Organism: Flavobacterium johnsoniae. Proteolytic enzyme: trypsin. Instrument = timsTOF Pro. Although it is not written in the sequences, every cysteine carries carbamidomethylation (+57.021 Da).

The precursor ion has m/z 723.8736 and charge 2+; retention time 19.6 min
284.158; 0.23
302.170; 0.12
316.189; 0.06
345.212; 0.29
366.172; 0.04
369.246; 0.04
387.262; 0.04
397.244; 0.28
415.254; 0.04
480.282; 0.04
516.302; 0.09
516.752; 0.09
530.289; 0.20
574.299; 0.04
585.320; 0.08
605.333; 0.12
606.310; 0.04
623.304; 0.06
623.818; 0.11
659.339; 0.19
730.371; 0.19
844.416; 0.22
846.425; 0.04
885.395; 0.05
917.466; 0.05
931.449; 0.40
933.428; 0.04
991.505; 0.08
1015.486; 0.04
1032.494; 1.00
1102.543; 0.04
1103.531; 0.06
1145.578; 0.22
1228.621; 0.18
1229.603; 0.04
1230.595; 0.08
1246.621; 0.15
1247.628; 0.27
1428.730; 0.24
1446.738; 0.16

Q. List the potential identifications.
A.
1. TVTITSNAEGQPTK | confident

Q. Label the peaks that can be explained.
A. 345.212 (y3+ +PTK); 530.289 (y5+ +GQ); 659.339 (y6+ +E); 730.371 (y7+ +A); 844.416 (y8+ +N); 931.449 (y9+ +S); 1032.494 (y10+ +T); 516.752 (y10++); 1145.578 (y11+ +I); 1246.621 (y12+ +T); 623.818 (y12++); 302.170 (b3+ +TVT); 415.254 (b4+ +I); 516.302 (b5+ +T); 917.466 (b9+); 1102.543 (b11+ +GQ); 1228.621 (y12-H2O+); 1229.603 (y12-NH3+); 284.158 (b3-H2O+); 397.244 (b4-H2O+); 585.320 (b6-H2O+); 387.262 (a4+); 1446.738 (p+); 316.189 (int(TIT))

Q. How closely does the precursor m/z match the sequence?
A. Since the calculated m/z is 723.8754, the error works out to -2.4 ppm.

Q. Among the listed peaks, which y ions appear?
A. y3, y5, y6, y7, y8, y9, y10, y11 and y12.